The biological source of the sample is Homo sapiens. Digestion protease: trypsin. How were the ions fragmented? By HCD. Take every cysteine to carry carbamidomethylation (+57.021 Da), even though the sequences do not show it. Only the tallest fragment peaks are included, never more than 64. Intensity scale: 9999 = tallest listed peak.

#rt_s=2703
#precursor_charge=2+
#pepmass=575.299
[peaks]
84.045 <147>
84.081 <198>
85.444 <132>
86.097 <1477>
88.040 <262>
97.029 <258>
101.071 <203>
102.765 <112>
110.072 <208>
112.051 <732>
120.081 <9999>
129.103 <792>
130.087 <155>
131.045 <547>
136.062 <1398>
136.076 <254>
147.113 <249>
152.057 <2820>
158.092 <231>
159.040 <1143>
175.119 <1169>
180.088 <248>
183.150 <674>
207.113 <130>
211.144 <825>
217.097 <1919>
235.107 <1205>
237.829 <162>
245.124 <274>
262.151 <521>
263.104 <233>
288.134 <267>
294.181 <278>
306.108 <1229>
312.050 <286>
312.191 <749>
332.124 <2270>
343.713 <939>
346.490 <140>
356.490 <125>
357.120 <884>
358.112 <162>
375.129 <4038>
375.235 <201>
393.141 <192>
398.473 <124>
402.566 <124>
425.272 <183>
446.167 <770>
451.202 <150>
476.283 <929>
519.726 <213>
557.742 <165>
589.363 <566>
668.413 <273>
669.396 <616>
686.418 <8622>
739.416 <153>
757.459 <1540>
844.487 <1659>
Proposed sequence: (+43.01)-DFSAPLTISR [0.99]
Calculated monoisotopic mass: 1148.5826 Da
Share of listed intensity explained: 76%
Protein: PDZ and LIM domain protein 4 (PDLIM4, P50479)
Residues: 22-31
Observed mass: 1148.583 Da
Peak labels:
mz,ion
86.097,immonium L/I
88.040,immonium D
120.081,immonium F
131.045,a1
158.092,y1-NH3
159.040,b1
175.119,y1
183.150,int PL-CO
207.113,int FS-CO
211.144,int PL
217.097,int FS-H2O
235.107,int FS
245.124,y2-NH3
262.151,y2
294.181,int PLT-H2O
306.108,b2
312.191,int PLT
343.713,y6++
375.129,b3-H2O
375.235,y3
393.141,b3
446.167,b4-H2O
476.283,y4
589.363,y5
668.413,y6-H2O
669.396,y6-NH3
686.418,y6
757.459,y7
844.487,y8